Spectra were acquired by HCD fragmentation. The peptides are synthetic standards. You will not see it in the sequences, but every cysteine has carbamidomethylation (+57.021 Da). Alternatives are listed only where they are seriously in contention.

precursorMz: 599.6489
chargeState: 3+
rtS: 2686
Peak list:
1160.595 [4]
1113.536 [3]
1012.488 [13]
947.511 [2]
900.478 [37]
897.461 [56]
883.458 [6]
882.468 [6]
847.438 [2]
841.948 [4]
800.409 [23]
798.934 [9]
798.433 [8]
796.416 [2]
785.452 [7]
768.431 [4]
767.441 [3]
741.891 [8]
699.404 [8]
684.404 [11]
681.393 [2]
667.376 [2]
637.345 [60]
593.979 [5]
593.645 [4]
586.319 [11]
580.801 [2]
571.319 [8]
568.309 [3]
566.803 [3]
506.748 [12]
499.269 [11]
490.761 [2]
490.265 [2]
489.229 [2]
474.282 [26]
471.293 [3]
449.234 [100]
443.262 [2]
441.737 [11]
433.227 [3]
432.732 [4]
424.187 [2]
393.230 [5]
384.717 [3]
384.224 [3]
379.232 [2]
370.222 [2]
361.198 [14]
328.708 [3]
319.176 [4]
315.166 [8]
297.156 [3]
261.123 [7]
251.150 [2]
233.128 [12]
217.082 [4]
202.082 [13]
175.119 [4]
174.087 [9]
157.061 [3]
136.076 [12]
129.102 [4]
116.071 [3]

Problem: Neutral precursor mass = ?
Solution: That works out to 1795.925 Da: (m/z − 1.00728) × 3.

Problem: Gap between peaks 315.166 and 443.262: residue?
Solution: Between the peaks lies a gap of 128.096, matching lysine (K), for which the residue mass is 128.095.

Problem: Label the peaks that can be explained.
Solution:
- y1, 175.119
- y2, 361.198
- y3, 474.282
- y4, 637.345
- y4²⁺, 319.176
- y5, 800.409
- y6, 897.461
- y6²⁺, 449.234
- y7, 1012.488
- y7²⁺, 506.748
- y8, 1113.536
- y11²⁺, 741.891
- y12²⁺, 798.433
- y13²⁺, 841.948
- b2, 202.082
- b3, 315.166
- b4, 443.262
- b5, 571.319
- b6, 684.404
- b7, 785.452
- b7²⁺, 393.230
- b8, 900.478
- b9²⁺, 499.269
- b10, 1160.595
- b10²⁺, 580.801
- b3-H2O, 297.156
- b6-NH3, 667.376
- b7-H2O, 767.441
- b7-NH3, 768.431
- b7-H2O²⁺, 384.224
- b7-NH3²⁺, 384.717
- b8-H2O, 882.468
- b8-NH3, 883.458
- b8-H2O²⁺, 441.737
- b9-H2O²⁺, 490.265
- b9-NH3²⁺, 490.761
- a2, 174.087
- p-H2O³⁺, 593.645
- p-NH3³⁺, 593.979
- int(TD), 217.082
- int(PY-CO), 233.128
- int(PY), 261.123
- int(PYY), 424.187
- int(KQLT), 471.293
- immonium Y, 136.076
- y12²⁺+i, 798.934

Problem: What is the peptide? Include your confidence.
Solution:
  NSLKQLTDPYYLWR	0.99